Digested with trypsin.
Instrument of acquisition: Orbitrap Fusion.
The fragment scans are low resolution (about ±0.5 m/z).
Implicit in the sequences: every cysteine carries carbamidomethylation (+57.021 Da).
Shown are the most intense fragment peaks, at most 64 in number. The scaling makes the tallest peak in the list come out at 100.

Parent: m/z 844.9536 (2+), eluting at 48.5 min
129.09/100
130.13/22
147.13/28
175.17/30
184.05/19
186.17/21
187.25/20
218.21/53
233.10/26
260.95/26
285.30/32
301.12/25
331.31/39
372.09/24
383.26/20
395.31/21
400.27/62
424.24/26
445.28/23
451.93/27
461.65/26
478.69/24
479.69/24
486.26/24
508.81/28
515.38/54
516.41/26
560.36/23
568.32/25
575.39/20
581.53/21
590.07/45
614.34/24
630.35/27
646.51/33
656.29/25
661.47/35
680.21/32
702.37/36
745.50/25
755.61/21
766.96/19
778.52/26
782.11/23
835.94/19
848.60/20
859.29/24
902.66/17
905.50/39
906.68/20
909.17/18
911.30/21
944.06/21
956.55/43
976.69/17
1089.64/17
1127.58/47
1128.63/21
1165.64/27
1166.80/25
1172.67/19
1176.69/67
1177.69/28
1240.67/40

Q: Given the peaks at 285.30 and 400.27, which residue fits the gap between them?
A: The step is 114.97; aspartate (D) has residue mass 115.03 and matches it.

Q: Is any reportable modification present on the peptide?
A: No.

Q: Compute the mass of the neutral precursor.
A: Multiplying (m/z − 1.00728) by 2 gives a neutral mass of 1687.893 Da.

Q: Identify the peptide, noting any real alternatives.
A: VGKDISCNLGSLNIAK [0.99]

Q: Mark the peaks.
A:
129.09 → a2 or y1-H2O
147.13 → y1
218.21 → y2
285.30 → b3
331.31 → y3
383.26 → b4-NH3
400.27 → b4
445.28 → y4
702.37 → y7
766.96 → y14++
835.94 → p-H2O++
1089.64 → y10
1176.69 → y11
1177.69 → y11 isotope